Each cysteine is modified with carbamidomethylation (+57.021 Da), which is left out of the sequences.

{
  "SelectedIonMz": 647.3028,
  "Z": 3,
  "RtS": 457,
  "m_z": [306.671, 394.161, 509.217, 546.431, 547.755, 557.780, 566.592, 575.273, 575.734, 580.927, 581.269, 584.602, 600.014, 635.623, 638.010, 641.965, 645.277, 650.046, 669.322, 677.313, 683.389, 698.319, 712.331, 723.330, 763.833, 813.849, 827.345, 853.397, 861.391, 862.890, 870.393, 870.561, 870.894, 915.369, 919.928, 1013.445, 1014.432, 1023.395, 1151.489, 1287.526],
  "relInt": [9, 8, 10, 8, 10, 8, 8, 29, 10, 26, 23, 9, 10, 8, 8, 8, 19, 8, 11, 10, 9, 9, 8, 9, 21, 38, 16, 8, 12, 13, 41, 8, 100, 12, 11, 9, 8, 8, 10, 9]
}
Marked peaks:
y6: 575.27
y7: 712.33
y8: 827.35
y9: 1013.45
y14++: 813.85
y15++: 870.39
y16++: 919.93
y15-H2O++: 861.39
Call: TVLTTHHHWDHAGGNEK
Match confidence: very likely
Formula: C84H122N28O26
Calculated monoisotopic mass: 1938.9085 Da
Intensity explained: 27%
Bonds covered: 7 of 16
Termini: one end was not made by the enzyme

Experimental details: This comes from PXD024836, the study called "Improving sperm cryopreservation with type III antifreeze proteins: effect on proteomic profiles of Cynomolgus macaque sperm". Conditions of this sample: organism: Macaca fascicularis; material: sperm. The proteins underwent trypsin digestion. The instrument used was timsTOF Pro.